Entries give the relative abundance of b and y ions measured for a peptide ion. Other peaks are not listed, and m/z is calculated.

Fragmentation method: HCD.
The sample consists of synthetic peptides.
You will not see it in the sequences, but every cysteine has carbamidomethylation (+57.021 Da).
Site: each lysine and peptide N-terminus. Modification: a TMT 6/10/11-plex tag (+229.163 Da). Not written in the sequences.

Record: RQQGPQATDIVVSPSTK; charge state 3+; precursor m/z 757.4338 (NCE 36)
331.208|90 = y4(2+)
374.724|30 = y5(2+)
376.276|70 = y1
386.271|10 = b1
398.735|10 = b5(2+)
462.764|40 = b6(2+)
477.323|80 = y2
498.283|40 = b7(2+)
548.807|30 = b8(2+)
564.355|110 = y3
606.320|1000 = b9(2+)
642.388|10 = b3
661.408|410 = y4
662.862|340 = b10(2+)
699.410|20 = b4
712.396|300 = b11(2+)
748.440|340 = y5
761.931|100 = b12(2+)
805.447|50 = b13(2+)
847.509|200 = y6
946.577|70 = y7
1059.661|40 = y8
1174.688|10 = y9
1211.633|100 = b9
1324.717|40 = b10
1423.786|30 = b11
1522.854|10 = b12

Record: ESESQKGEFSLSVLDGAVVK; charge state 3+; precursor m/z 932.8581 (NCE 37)
359.213|260 = b1
376.276|1000 = y1
446.245|70 = b2
475.344|670 = y2
574.322|170 = b6(2+)
574.413|330 = y3
575.287|160 = b3
602.832|120 = b7(2+)
645.450|140 = y4
662.319|60 = b4
667.354|480 = b8(2+)
702.471|880 = y5
740.888|300 = b9(2+)
784.404|590 = b10(2+)
790.378|80 = b5
817.498|430 = y6
840.946|400 = b11(2+)
884.462|690 = b12(2+)
930.582|340 = y7
933.996|200 = b13(2+)
990.538|150 = b14(2+)
1029.651|80 = y8
1048.052|290 = b15(2+)
1076.562|120 = b16(2+)
1111.643|30 = y17(2+)
1112.081|140 = b17(2+)
1116.683|160 = y9
1147.636|30 = b6
1161.615|90 = b18(2+)
1204.657|20 = b7
1211.149|30 = b19(2+)
1219.681|40 = y19(2+)
1229.767|30 = y10
1316.799|30 = y11
1333.700|30 = b8
1463.867|20 = y12

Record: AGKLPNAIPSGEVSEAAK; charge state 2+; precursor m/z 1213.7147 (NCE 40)
301.207|150 = b1
358.229|80 = b2
376.276|650 = y1
447.313|310 = y2
518.350|330 = y3
647.393|110 = y4
715.487|1000 = b3
734.425|300 = y5
828.571|580 = b4
833.493|110 = y6
1039.666|360 = b6
1106.589|70 = y9
1110.703|480 = b7
1203.642|740 = y10
1223.788|250 = b8
1598.859|70 = y14

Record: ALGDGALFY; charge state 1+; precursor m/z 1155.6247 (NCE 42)
182.081|10 = y1
301.207|1000 = b1
329.150|20 = y2
414.291|320 = b2
471.313|160 = b3
586.340|920 = b4
643.361|700 = b5
714.398|330 = b6
827.482|40 = b7